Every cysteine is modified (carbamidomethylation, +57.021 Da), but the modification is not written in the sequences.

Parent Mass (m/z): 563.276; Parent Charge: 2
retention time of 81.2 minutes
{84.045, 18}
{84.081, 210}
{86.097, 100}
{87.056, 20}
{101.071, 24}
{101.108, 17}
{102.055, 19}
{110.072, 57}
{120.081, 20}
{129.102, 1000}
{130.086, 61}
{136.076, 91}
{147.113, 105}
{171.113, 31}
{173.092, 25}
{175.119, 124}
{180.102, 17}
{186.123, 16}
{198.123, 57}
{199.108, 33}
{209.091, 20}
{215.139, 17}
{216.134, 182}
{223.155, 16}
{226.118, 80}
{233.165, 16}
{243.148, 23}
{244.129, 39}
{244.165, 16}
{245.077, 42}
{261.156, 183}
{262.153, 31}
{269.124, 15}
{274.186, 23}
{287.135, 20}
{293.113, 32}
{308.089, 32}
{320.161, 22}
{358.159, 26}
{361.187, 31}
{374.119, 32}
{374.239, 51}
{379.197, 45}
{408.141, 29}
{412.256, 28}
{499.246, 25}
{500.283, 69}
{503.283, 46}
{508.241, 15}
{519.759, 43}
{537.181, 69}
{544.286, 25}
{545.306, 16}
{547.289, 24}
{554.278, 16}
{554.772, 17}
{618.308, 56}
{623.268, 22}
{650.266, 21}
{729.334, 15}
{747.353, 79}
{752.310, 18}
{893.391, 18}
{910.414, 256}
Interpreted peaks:
mz,ion
147.113,y1+ +K
261.156,y2+ +N
374.239,y3+ +I
503.283,y4+ +E
618.308,y5+ +D
747.353,y6+ +E
910.414,y7+ +Y
519.759,y8++ +K
216.134,b2+ +SK
379.197,b3+ +Y
508.241,b4+ +E
623.268,b5+ +D
752.310,b6+ +E
129.102,y1-H2O+
130.086,y1-NH3+
244.129,y2-NH3+
729.334,y6-H2O+
893.391,y7-NH3+
198.123,b2-H2O+
199.108,b2-NH3+
361.187,b3-H2O+
245.077,int. ED
293.113,int. YE
358.159,int. DEI
374.119,int. EDE
408.141,int. YED
537.181,int. YEDE
84.045,imm(E-H2O)
84.081,imm(K-NH3)
86.097,imm(L/I)
87.056,imm(N)
101.108,imm(K)
102.055,imm(E)
136.076,imm(Y)
Putative peptide: SKYEDEINK (99%)
PTMs: none
Chemical formula: C48H76N12O19
Share of listed intensity explained: 78%
Bond coverage: 8 of 8
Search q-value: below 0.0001
From protein: Uncharacterized protein LOC100009654 (wu:fb58f07, A2RV44)
Protein's organism: Danio rerio

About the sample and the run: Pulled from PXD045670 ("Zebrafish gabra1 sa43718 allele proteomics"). The specimen is from Danio rerio. Experimental condition: material: whole brain homogenate. The peptides result from digestion with trypsin. The spectra were recorded on Q Exactive.